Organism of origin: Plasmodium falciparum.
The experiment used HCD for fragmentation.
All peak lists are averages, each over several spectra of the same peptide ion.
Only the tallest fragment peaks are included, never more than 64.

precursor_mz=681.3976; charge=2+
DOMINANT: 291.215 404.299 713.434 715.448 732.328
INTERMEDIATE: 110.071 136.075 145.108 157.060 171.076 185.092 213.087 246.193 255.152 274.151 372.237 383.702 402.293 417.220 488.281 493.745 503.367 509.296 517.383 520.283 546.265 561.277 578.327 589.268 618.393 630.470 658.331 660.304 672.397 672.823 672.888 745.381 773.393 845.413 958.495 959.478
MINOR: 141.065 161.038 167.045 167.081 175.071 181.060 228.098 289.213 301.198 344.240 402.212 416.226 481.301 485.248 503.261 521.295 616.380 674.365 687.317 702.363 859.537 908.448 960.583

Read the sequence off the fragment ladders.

Neutral mass 1360.781 Da (precursor m/z 681.3976, 2+).

y ions in order from the C-terminus, measured from water plus a proton (19.018):
y1 291.215: +272.197 = K(+144.10)
y2 404.299: +113.084 = L/I
y3 517.383: +113.084 = L/I
y4 630.470: +113.087 = L/I
y6 859.537: +229.067 = possibly D + N
y7 960.583: +101.046 = T
Beyond the last y ion, up to the whole peptide (MH+): 401.20 = possibly A + W, or E + Q, after taking off the terminal +144.10

b fragments, read from the N-terminus, starting with one proton (1.007):
b1 274.151: +273.144 = E with the terminal +144.10
b2 402.212: +128.061 = Q
b3 503.261: +101.049 = T
b5 732.328: +229.067 = possibly D + N
b6 845.413: +113.085 = L/I
b7 958.495: +113.082 = L/I
How far from the last b ion to MH+ minus water? 385.28 = possibly K(+144.10) + L/I

Sequence with mass gaps: [iTRAQ4plex]-EQT<gap 229.067>LLLK[iTRAQ4plex]. Read L as L or I.

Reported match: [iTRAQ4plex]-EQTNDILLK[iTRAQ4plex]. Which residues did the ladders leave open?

ND weighs 229.070, for the gap of 229.067.
Whole peptide: calculated 1360.781 Da, measured 1360.781.

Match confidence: firm
Identified fragments:
145.108,whole tag
274.151,b1
291.215,y1
402.212,b2
404.299,y2
485.248,b3-18
503.261,b3
517.383,y3
630.470,y4
672.397,p-18^2+
672.888,p-17^2+
732.328,b5
845.413,b6
859.537,y6
958.495,b7
960.583,y7